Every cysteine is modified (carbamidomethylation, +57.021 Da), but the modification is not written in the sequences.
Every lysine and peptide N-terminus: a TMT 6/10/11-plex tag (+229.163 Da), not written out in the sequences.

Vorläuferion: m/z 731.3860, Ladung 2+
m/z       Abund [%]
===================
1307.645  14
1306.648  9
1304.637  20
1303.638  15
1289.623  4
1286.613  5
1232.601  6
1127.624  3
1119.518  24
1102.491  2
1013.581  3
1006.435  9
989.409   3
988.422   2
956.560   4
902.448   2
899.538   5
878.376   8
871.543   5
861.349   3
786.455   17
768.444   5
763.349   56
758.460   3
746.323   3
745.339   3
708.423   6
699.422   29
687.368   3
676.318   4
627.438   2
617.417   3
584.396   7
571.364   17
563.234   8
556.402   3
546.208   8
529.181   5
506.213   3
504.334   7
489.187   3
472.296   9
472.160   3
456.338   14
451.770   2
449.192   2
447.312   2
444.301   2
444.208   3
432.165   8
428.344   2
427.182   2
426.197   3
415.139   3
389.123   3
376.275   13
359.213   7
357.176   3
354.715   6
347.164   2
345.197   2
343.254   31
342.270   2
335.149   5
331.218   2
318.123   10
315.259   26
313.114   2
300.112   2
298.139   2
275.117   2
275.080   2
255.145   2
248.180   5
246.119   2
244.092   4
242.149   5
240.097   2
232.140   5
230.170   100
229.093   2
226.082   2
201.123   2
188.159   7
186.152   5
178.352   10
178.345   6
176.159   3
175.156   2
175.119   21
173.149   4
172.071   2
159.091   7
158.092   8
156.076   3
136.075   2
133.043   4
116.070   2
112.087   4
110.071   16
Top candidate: ILQDSLGGNCR
Confidence: confident
Monoisotopic mass: 1460.7609 Da; Precursor mass error: -2.3 ppm; Explained intensity: 64%; Measured neutral mass: 1460.757 Da; Residues the ladder does not order: none
Fragment annotation: 175.119 (y1 +R) | 335.149 (y2 +C) | 449.192 (y3 +N) | 506.213 (y4 +G) | 563.234 (y5 +G) | 676.318 (y6 +L) | 763.349 (y7 +S) | 878.376 (y8 +D) | 1006.435 (y9 +Q) | 1119.518 (y10 +L) | 343.254 (b1 +I) | 456.338 (b2 +L) | 584.396 (b3 +Q) | 699.422 (b4 +D) | 786.455 (b5 +S) | 899.538 (b6 +L) | 956.560 (b7 +G) | 1013.581 (b8 +G) | 1127.624 (b9 +N) | 158.092 (y1-NH3) | 318.123 (y2-NH3) | 432.165 (y3-NH3) | 489.187 (y4-NH3) | 546.208 (y5-NH3) | 745.339 (y7-H2O) | 746.323 (y7-NH3) | 861.349 (y8-NH3) | 988.422 (y9-H2O) | 989.409 (y9-NH3) | 1102.491 (y10-NH3) | 768.444 (b5-H2O) | 315.259 (a1) | 428.344 (a2) | 556.402 (a3) | 758.460 (a5) | 871.543 (a6) | 172.071 (internal-GN) | 201.123 (internal-SL) | 229.093 (internal-GGN) | 242.149 (internal-LQ) | 244.092 (internal-QD) | 275.080 (internal-NC) | 357.176 (internal-LQD) | 389.123 (internal-GGNC) | 444.208 (internal-LQDS) | 112.087 (immonium R-NH3) | 133.043 (immonium C(cam)) | 230.170 (tag ion)

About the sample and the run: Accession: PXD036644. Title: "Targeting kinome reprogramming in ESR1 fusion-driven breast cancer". Species listed for the study: Homo sapiens and Mus musculus. Conditions of this sample: material: patient-derived xenograft tumor; clinical group: ER-positive breast cancer; fraction: 05. Cleavage enzyme: trypsin. The peptide ions were fragmented by HCD; the mass spectrometer was LTQ Orbitrap.